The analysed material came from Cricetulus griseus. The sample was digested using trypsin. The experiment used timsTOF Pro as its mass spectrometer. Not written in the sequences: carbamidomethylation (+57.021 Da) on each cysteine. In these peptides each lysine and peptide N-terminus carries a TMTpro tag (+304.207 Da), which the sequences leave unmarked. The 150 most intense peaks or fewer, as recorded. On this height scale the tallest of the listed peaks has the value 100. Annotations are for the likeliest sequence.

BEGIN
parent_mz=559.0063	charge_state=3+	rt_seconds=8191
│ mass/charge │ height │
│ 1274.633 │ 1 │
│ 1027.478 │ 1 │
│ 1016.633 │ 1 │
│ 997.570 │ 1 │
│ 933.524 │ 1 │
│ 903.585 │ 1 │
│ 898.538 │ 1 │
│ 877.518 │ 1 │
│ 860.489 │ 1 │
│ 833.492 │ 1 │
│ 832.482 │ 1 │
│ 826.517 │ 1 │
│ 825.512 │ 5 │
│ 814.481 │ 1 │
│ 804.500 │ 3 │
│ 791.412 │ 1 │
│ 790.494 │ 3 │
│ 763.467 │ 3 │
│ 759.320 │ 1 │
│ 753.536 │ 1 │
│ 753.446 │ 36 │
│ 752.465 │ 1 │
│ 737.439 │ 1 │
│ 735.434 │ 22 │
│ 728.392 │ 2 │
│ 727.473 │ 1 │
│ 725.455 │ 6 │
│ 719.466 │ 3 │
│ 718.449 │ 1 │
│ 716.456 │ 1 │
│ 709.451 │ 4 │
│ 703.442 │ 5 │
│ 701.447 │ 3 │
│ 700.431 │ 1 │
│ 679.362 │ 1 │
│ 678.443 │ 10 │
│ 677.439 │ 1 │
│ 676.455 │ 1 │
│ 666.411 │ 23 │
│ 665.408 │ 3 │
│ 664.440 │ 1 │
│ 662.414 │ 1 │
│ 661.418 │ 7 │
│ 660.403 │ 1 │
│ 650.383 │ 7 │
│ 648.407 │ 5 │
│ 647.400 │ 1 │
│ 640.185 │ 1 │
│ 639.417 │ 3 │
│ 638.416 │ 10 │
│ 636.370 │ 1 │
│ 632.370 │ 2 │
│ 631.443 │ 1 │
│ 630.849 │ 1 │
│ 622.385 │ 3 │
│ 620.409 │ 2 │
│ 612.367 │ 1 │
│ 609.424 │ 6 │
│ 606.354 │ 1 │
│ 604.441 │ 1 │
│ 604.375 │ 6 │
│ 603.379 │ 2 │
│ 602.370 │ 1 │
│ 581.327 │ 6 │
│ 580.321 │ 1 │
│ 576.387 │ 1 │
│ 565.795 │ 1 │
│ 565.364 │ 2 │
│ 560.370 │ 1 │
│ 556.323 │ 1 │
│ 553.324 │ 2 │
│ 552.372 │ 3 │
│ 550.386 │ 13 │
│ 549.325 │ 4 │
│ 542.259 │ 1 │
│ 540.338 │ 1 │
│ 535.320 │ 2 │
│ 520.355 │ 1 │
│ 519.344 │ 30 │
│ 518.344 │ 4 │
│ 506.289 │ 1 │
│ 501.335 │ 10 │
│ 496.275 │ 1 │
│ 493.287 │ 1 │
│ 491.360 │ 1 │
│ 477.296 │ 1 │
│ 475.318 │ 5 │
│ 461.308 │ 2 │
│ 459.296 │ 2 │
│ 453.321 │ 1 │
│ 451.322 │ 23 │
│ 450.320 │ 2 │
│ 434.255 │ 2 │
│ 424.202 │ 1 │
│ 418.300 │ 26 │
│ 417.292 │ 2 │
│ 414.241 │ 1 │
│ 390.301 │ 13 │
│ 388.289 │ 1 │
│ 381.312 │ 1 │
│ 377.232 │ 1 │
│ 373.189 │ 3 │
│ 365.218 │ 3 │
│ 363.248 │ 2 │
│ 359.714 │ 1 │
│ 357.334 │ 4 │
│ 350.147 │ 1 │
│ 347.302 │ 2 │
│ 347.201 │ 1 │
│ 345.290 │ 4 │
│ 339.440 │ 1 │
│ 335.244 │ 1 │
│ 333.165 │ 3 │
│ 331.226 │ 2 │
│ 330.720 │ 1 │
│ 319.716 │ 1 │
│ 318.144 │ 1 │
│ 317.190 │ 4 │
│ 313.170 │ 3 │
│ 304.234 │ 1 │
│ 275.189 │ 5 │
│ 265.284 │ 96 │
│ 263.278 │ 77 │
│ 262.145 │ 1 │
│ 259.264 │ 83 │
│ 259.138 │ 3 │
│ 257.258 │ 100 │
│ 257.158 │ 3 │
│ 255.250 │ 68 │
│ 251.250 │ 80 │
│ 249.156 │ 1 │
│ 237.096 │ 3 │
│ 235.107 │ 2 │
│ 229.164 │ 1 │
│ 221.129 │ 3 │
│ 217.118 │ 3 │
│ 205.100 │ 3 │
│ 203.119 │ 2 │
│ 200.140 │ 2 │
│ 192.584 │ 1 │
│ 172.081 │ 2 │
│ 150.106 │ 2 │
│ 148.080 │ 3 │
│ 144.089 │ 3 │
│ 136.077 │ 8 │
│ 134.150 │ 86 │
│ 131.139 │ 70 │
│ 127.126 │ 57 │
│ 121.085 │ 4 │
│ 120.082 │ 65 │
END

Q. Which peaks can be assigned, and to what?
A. 120.082 -> imm F, 121.085 -> imm F iso1, 127.126 -> reporter ion, 131.139 -> reporter ion, 134.150 -> reporter ion, 390.301 -> a1, 418.300 -> b1, 451.322 -> y1, 501.335 -> b2-H2O, 519.344 -> b2, 550.386 -> y2, 553.324 -> prec-NH3³⁺, 638.416 -> a3, 639.417 -> a3 iso1, 648.407 -> b3-H2O, 661.418 -> y3-NH3, 666.411 -> b3, 678.443 -> y3, 735.434 -> b4-H2O, 753.446 -> b4, 825.512 -> y4, 826.517 -> y4 iso1, 832.482 -> b5-H2O, 833.492 -> b5-H2O iso1, 997.570 -> b6

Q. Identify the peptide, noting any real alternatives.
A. LTFSPFQVK
Reliability: very high, 99%
Other possibilities: none close

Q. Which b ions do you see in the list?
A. b1, b2, b3, b4 and b6.

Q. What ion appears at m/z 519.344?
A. The ion b2 accounts for m/z 519.344: the first 2 residues (LT), charge 1+.

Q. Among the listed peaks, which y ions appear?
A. y1, y2, y3 and y4.

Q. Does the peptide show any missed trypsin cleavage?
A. None present.